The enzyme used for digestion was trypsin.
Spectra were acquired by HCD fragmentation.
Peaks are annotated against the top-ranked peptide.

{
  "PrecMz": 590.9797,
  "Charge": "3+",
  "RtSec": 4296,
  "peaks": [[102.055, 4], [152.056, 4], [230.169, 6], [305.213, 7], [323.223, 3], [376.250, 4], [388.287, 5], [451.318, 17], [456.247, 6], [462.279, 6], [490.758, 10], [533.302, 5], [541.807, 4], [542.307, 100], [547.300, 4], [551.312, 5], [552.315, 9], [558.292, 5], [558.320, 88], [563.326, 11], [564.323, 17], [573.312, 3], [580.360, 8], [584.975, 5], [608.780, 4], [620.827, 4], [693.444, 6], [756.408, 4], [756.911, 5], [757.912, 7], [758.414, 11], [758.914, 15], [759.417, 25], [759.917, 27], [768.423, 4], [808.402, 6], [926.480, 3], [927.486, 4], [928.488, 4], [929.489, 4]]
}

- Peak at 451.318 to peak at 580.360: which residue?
  The residue matching the gap of 129.042 is glutamate (E), residue mass 129.043.

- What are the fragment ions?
  - imm E, 102.055
- whole tag, 305.213
- y1, 451.318
- b5 2+, 456.247
- b6-H3PO4 2+, 490.758
- b7-H3PO4 2+, 547.300
- p-H3PO4 3+, 558.320
- y2-NH3, 563.326
- y2, 580.360
- p-H2O 3+, 584.975
- y3, 693.444

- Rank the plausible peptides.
  (+304.21)-TFSRDS(+79.97)LEK(+304.21)
Confidence in the match: 85%
Alternative assignments: (+304.21)-T(+79.97)FSRDSLEK(+304.21) 10%; (+304.21)-TFS(+79.97)RDSLEK(+304.21) 5%

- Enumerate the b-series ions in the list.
  b5.

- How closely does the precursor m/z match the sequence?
  The m/z should be 590.9809 in theory, so the error is -2.1 ppm.